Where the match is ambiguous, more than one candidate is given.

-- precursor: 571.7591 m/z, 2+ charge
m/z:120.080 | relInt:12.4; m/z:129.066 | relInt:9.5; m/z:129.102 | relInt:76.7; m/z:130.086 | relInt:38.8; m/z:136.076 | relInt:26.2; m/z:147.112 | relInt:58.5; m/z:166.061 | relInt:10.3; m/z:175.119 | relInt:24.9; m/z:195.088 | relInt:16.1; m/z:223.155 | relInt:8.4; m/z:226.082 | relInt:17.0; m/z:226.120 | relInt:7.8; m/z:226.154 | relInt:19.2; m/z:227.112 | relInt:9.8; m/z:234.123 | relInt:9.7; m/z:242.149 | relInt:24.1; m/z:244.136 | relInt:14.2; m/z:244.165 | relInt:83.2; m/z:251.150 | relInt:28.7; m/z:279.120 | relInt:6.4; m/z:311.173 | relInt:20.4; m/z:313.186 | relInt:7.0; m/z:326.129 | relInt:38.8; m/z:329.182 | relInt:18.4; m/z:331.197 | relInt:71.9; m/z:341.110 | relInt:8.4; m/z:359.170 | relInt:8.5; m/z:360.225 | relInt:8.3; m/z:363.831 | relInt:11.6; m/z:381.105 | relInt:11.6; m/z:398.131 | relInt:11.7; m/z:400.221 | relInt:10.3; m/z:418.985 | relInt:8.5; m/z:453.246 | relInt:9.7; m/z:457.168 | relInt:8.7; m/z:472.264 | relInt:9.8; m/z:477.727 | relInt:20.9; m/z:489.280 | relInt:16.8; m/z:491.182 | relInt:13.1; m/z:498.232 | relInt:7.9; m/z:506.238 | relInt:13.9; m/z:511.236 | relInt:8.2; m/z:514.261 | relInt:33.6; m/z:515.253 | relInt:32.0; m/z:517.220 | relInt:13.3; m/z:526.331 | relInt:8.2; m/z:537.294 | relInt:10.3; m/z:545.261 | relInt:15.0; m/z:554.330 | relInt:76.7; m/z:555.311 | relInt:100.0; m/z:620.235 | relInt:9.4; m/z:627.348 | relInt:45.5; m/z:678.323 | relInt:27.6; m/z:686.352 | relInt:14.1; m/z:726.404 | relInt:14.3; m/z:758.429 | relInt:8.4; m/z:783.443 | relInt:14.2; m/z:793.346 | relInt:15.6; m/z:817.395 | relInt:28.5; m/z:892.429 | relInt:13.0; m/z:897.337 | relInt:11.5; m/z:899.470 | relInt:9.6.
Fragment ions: 129.102 -> y1-H2O, 130.086 -> y1-NH3, 136.076 -> immonium Y, 147.112 -> y1, 326.129 -> b3, 360.225 -> y3, 457.168 -> b4, 477.727 -> y7++, 506.238 -> y8++, 620.235 -> b5, 686.352 -> y5, 817.395 -> y6, 897.337 -> b7
Best match: MGHMYYNVK
ID confidence: 99%
Elemental formula: C51H75N13O13S2; Precursor error: -1.1 ppm; Backbone bonds with an ion: 8 of 8; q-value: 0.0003

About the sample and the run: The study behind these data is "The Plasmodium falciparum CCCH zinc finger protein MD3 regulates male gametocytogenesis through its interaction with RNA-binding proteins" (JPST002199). Conditions of this sample: organism: Plasmodium falciparum. Digestion enzyme: trypsin. Fragmentation method: HCD.